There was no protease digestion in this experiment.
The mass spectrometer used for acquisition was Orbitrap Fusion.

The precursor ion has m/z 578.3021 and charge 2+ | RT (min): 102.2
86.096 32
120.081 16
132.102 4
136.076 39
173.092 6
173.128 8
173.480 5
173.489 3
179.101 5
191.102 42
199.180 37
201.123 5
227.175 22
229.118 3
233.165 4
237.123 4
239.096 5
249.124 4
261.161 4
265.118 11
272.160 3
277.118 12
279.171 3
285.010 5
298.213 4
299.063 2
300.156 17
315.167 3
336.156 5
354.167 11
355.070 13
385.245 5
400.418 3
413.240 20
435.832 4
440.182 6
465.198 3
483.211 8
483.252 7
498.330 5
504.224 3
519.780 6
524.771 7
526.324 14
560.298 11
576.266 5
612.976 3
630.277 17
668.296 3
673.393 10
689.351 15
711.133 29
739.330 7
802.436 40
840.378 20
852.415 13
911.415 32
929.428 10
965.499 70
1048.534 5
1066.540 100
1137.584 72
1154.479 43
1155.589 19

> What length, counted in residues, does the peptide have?
Peptide length = 10 residues.

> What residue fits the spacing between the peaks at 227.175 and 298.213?
gap=71.038; residue=alanine (A); residue mass=71.037

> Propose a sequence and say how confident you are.
IIADIFEYTA
Estimated confidence: 99%
Alternative assignments: none close

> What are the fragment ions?
86.10  imm(L/I)
120.08  imm(F)
136.08  imm(Y)
173.09  y2-H2O+
191.10  y2+
199.18  a2+
201.12  internal DI-CO
227.18  b2+
229.12  internal DI
233.17  internal IF-CO
237.12  internal YT-CO
249.12  internal FE-CO
261.16  internal IF
265.12  internal YT
277.12  internal FE
298.21  b3+
300.16  internal IAD
336.16  y3-H2O+
354.17  y3+
385.25  a4+
413.24  b4+
440.18  internal FEY
465.20  y4-H2O+
483.21  y4+
498.33  a5+
526.32  b5+
630.28  y5+
673.39  b6+
802.44  b7+
840.38  y7-H2O+
911.42  y8-H2O+
929.43  y8+
965.50  b8+
1048.53  b9-H2O+
1066.54  b9+
1155.59  p+

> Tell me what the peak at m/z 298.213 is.
For m/z 298.213, the assignment is b3+: the first 3 residues (IIA), charge 1+.